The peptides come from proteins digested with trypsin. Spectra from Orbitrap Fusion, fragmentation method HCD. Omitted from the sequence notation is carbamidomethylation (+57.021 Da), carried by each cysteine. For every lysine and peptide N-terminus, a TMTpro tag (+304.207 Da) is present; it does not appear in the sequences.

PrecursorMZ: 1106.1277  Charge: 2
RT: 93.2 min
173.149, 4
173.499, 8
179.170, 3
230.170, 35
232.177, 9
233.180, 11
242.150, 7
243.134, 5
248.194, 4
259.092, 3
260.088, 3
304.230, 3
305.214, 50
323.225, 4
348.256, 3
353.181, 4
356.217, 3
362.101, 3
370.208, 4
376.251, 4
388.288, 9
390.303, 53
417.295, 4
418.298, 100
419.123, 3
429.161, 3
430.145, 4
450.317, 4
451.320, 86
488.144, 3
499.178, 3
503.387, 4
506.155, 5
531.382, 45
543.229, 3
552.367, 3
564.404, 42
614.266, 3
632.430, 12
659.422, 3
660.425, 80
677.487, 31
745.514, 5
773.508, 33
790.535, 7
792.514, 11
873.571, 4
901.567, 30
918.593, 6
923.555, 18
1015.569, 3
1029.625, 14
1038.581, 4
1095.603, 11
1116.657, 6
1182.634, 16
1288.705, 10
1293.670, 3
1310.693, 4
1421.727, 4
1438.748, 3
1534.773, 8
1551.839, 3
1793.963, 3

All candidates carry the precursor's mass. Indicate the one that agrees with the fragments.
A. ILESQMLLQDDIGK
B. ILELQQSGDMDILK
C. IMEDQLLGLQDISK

ILELQQSGDMDILK, listed as B.

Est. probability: 0.99
Peak assignments:
m/z 242.15: internal-LQ
m/z 243.13: internal-LE
m/z 260.09: internal-SGD
m/z 305.21: intact tag
m/z 356.22: internal-LEL
m/z 362.10: internal-DMD
m/z 370.21: internal-LQQ
m/z 390.30: a1
m/z 418.30: b1
m/z 419.12: internal-GDMD
m/z 451.32: y1
m/z 503.39: a2
m/z 531.38: b2
m/z 564.40: y2
m/z 632.43: a3
m/z 660.43: b3
m/z 677.49: y3
m/z 745.51: a4
m/z 773.51: b4
m/z 792.51: y4
m/z 873.57: a5
m/z 901.57: b5
m/z 923.56: y5
m/z 1029.63: b6
m/z 1038.58: y6
m/z 1095.60: y7
m/z 1116.66: b7
m/z 1182.63: y8
m/z 1288.71: b9
m/z 1293.67: y9-NH3
m/z 1310.69: y9
m/z 1421.73: y10-NH3
m/z 1438.75: y10
m/z 1534.77: b11
m/z 1551.84: y11
m/z 1793.96: y13